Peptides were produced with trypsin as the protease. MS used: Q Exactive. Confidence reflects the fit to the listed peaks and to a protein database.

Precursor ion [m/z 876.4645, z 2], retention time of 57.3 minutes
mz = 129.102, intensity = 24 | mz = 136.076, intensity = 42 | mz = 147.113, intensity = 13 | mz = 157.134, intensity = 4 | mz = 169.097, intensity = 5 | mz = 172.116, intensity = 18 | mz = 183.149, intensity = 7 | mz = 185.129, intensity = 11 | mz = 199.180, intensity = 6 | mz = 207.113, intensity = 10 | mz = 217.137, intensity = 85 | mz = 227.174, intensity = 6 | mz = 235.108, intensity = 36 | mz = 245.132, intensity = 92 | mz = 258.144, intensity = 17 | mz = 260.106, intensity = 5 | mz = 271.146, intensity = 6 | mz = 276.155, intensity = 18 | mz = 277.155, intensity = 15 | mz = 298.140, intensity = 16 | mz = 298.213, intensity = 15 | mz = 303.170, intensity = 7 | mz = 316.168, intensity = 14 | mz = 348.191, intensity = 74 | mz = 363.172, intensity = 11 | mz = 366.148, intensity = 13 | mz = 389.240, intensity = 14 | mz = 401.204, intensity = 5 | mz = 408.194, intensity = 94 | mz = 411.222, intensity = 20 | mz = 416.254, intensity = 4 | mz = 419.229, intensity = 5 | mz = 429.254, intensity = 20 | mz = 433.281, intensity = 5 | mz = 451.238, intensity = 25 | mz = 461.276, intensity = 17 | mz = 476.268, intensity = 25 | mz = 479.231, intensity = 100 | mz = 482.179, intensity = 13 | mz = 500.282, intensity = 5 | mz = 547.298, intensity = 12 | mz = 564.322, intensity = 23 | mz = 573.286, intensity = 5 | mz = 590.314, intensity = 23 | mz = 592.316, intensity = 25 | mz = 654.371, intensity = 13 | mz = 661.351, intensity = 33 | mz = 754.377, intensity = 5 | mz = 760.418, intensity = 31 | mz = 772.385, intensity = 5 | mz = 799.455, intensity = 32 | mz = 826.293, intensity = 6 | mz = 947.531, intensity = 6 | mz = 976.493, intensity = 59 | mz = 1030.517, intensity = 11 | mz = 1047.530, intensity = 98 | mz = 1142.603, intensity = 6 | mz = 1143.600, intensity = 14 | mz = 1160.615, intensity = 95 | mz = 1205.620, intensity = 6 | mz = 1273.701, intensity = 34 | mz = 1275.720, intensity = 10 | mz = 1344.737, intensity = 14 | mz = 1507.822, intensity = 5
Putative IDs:
  MLYAIIATDVANSLEK (very strong, 99%)
Formula: C78H130N18O25S; Bonds covered: 13 of 15; Measured neutral mass: 1750.914 Da
Fragment assignments: 479.231 -> b4 | 1047.530 -> y10 | 1160.615 -> y11 | 408.194 -> b3 | 245.132 -> b2 | 217.137 -> a2 | 348.191 -> internal LYA | 976.493 -> y9 | 136.076 -> imm. Y | 235.108 -> internal YA | 1273.701 -> y12 | 661.351 -> y6 | 760.418 -> y7 | 592.316 -> b5 | 476.268 -> y4 | 451.238 -> a4 | 129.102 -> y1-H2O | 564.322 -> a5 | 590.314 -> y5 | 276.155 -> y2 | 258.144 -> y2-H2O | 461.276 -> internal LYAI | 277.155 -> internal LY | 298.213 -> internal AII | 389.240 -> y3 | 1344.737 -> y13 | 147.113 -> y1 | 185.129 -> internal AI | 207.113 -> internal YA-CO | 1142.603 -> y11-H2O | 199.180 -> internal II-CO | 227.174 -> internal II | 401.204 -> internal IATD | 573.286 -> y5-NH3 | 157.134 -> internal AI-CO